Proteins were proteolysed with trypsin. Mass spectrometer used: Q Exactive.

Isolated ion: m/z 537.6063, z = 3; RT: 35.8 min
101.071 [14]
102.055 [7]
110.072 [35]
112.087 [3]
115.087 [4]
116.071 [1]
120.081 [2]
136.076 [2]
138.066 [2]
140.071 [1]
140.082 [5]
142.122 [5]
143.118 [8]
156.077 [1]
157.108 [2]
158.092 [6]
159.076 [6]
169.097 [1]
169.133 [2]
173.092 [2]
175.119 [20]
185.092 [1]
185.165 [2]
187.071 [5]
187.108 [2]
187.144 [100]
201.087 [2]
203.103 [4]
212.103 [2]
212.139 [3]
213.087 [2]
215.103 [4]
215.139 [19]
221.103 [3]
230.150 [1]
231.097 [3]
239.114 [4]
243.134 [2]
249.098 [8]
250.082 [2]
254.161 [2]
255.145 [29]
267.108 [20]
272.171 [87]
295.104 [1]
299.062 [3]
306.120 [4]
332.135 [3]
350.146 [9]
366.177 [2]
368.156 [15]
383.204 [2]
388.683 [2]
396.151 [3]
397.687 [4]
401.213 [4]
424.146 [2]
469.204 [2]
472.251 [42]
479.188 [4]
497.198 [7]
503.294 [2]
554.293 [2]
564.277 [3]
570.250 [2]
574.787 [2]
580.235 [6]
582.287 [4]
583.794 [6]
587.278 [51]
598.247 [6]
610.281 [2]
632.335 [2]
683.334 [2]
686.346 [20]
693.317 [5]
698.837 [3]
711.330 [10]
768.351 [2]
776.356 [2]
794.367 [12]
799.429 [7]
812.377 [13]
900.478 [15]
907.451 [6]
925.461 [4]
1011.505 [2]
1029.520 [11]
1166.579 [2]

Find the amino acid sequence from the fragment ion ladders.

A precursor at m/z 537.6063 with charge 3+ means a neutral mass of 1609.797 Da.

y ladder as read from the C-terminus, with water plus a proton (19.018) as the base:
y1 175.119: +156.101 = R
y2 272.171: +97.052 = P
y3 401.213: +129.042 = E
y4 472.251: +71.038 = A
y5 587.278: +115.027 = D
y6 686.346: +99.068 = V
y7 799.429: +113.083 = L/I
y8 900.478: +101.049 = T
y9 1029.520: +129.042 = E
y10 1166.579: +137.059 = H
Difference between MH+ and the last y ion: 444.23 = unidentified residues

b-ion series, N-terminus onward, starting at 1.007 (a proton):
b2 215.139: +214.132 = maybe L/I + T; order not shown
b(n) 582.287: +367.148 = unidentified residues
b(n) 711.330: +129.043 = E
b(n) 812.377: +101.047 = T
b(n) 925.461: +113.084 = L/I

Given the precursor mass, the b ion at 215.139 and the y ion at 1166.579 break bonds that are 230.09 apart: maybe E + T, or M + V; order not shown

These singly charged ions give only part of the sequence: <214.132><230.09>HETLVDAEPR. Any L could be I.

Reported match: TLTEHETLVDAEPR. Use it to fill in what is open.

214.132 Da is TL, whose residues add up to 214.132.
230.09 Da is TE, whose residues add up to 230.090.
Total: 1609.795 Da calculated, 1609.797 Da from the precursor.

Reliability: secure
Fragment annotation:
  175.119 y1
  272.171 y2
  401.213 y3
  472.251 y4
  587.278 y5
  686.346 y6
  799.429 y7
  900.478 y8
  1029.520 y9
  1166.579 y10
  583.794 y10²⁺
  698.837 y12²⁺
  215.139 b2
  582.287 b5
  711.330 b6
  812.377 b7
  925.461 b8
  157.108 y1-H2O
  158.092 y1-NH3
  254.161 y2-H2O
  255.145 y2-NH3
  383.204 y3-H2O
  570.250 y5-NH3
  1011.505 y9-H2O
  574.787 y10-H2O²⁺
  564.277 b5-H2O
  693.317 b6-H2O
  794.367 b7-H2O
  397.687 b7-H2O²⁺
  907.451 b8-H2O
  187.144 a2
  554.293 a5
  683.334 a6
  159.076 int(DA-CO)
  173.092 int(AE-CO)
  187.071 int(DA)
  187.108 int(VD-CO)
  201.087 int(AE)
  203.103 int(TE-CO)
  213.087 int(TE-H2O)
  215.103 int(VD)
  231.097 int(TE)
  239.114 int(EH-CO)
  249.098 int(EH-H2O)
  267.108 int(EH)
  350.146 int(TEH-H2O)
  368.156 int(TEH)
  396.151 int(EHE)
  497.198 int(TEHE)
  102.055 immonium E
  110.072 immonium H
  112.087 immonium R-NH3